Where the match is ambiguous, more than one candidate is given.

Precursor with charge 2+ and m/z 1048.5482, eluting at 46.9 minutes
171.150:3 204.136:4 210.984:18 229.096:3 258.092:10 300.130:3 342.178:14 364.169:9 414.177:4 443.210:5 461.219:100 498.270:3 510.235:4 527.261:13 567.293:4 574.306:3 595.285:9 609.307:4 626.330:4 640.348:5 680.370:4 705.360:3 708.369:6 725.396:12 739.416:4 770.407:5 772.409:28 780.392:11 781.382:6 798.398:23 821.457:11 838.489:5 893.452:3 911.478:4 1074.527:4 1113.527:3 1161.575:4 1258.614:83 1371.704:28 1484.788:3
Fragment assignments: a2 171.150; y2 204.136; NN internal 229.096; PC[Carbamidomethyl] internal 258.092; NNI internal 342.178; y3 364.169; GQNN internal 414.177; y4-H2O 443.210; y4 461.219; b5 498.270; y5 574.306; b6-NH3 595.285; b7-NH3 708.369; b7 725.396; y7 772.409; b8-NH3 821.457; b8 838.489; y10 1074.527; y11 1161.575; y12 1258.614; y13 1371.704; y14 1484.788
Proposed sequence: VVGQNNILPSSTNPTLPC[Carbamidomethyl]GK (confidence 99%)
Chemical formula: C89H150N26O30S | Explained intensity: 74% | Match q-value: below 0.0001 | From protein: Urease subunit alpha 2 (ureC2, Q57CE8) | Neutral mass: 2095.082 Da | Residues whose order the peaks leave open: V1-N5, S11-N13, P14-T15, G19-K20

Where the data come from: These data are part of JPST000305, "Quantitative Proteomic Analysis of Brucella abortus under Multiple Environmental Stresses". This sample is of Brucella abortus origin. The sample: strain: 104-M; material: cells. The digesting enzyme was trypsin. These spectra were measured on Q Exactive.